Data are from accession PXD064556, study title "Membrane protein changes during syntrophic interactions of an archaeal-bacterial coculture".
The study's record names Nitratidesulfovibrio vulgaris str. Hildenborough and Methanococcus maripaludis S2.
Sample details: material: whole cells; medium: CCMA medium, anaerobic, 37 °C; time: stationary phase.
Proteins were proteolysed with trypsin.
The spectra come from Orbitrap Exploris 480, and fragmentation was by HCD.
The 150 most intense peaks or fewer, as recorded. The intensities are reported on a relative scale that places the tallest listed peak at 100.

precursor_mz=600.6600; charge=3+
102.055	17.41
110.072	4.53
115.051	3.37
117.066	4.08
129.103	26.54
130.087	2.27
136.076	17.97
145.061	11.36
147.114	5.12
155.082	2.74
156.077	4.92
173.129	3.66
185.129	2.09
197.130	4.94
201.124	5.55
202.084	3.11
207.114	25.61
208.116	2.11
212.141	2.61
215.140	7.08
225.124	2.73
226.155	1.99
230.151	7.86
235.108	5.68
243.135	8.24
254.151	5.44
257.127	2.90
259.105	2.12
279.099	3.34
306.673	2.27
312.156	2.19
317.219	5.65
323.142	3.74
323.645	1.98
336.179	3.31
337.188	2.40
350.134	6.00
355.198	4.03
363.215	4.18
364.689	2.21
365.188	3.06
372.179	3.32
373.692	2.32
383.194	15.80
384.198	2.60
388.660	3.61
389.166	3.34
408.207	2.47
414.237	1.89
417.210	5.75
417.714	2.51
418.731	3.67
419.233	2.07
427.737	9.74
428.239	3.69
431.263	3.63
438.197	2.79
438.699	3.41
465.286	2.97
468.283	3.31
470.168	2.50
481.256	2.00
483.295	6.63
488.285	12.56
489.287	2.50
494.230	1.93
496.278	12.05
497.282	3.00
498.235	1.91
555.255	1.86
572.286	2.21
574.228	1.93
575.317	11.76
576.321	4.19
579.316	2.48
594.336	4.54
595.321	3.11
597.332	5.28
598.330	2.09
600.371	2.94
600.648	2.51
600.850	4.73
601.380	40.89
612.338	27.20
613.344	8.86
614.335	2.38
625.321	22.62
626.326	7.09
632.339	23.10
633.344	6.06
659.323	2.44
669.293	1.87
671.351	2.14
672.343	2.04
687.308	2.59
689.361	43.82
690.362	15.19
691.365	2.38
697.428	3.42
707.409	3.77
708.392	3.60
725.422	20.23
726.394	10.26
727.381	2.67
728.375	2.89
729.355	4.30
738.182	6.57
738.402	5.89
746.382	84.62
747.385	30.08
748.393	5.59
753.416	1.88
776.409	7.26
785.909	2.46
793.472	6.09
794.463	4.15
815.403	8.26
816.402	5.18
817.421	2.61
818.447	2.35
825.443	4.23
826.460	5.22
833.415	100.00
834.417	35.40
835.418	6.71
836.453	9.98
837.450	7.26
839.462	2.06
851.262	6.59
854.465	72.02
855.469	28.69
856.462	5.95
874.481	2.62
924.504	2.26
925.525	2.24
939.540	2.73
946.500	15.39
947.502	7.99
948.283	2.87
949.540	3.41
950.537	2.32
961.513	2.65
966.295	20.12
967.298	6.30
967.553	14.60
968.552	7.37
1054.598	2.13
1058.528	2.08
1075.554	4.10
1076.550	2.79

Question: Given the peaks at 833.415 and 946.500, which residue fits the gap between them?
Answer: Peak-to-peak difference 113.085; matches leucine or isoleucine (L/I), residue mass 113.084.

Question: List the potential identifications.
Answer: KTPGVEIEISGGGSGNGIK
Confidence in the match: 0.99

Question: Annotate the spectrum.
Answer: 147.114 = y1 +K, 317.219 = y3 +GI, 431.263 = y4 +N, 488.285 = y5 +G, 575.317 = y6 +S, 632.339 = y7 +G, 689.361 = y8 +G, 746.382 = y9 +G, 373.692 = y9^2, 833.415 = y10 +S, 417.210 = y10^2, 946.500 = y11 +I, 785.909 = y17^2, 230.151 = b2 +KT, 483.295 = b5 +PGV, 612.338 = b6 +E, 306.673 = b6^2, 725.422 = b7 +I, 363.215 = b7^2, 854.465 = b8 +E, 427.737 = b8^2, 967.553 = b9 +I, 129.103 = y1-H2O, 130.087 = y1-NH3, 414.237 = y4-NH3, 671.351 = y8-H2O, 336.179 = y8-H2O^2, 728.375 = y9-H2O, 729.355 = y9-NH3, 364.689 = y9-H2O^2, 815.403 = y10-H2O, 408.207 = y10-H2O^2, 212.141 = b2-H2O, 465.286 = b5-H2O, 707.409 = b7-H2O, 708.392 = b7-NH3, 836.453 = b8-H2O, 418.731 = b8-H2O^2, 949.540 = b9-H2O, 697.428 = a7, 115.051 = GG internal, 117.066 = SG-CO internal, 145.061 = SG internal, 155.082 = PG internal, 173.129 = IS-CO internal, 201.124 = IS internal, 202.084 = SGG internal, 215.140 = EI-CO internal, 225.124 = EI-H2O internal, 243.135 = EI internal, 254.151 = PGV internal, 259.105 = SGN internal, 355.198 = TPGV internal, 372.179 = EIE internal, 383.194 = PGVE internal, 496.278 = PGVEI internal, 625.321 = PGVEIE internal, 102.055 = immonium E, 384.198 = PGVE internal isotope, 417.714 = y10^2 isotope, 419.233 = b8-H2O^2 isotope, 428.239 = b8^2 isotope, 489.287 = y5 isotope, 497.282 = PGVEI internal isotope, 576.321 = y6 isotope, 613.344 = b6 isotope, 626.326 = PGVEIE internal isotope, 633.344 = y7 isotope, 690.362 = y8 isotope, 691.365 = y8 2nd isotope, 747.385 = y9 isotope, 748.393 = y9 2nd isotope, 816.402 = y10-H2O isotope, 834.417 = y10 isotope, 835.418 = y10 2nd isotope, 837.450 = b8-H2O isotope, 855.469 = b8 isotope, 947.502 = y11 isotope, 950.537 = b9-H2O isotope, 968.552 = b9 isotope

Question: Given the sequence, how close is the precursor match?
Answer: Theoretical m/z 600.6548; mass error +8.7 ppm.

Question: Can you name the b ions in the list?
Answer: b2, b5, b6, b7, b8 and b9.

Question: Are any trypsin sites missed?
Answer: The count is 1, after K1.

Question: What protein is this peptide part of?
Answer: Phosphate-binding protein (pstS, Q728X5, Nitratidesulfovibrio vulgaris), residues 48 to 66.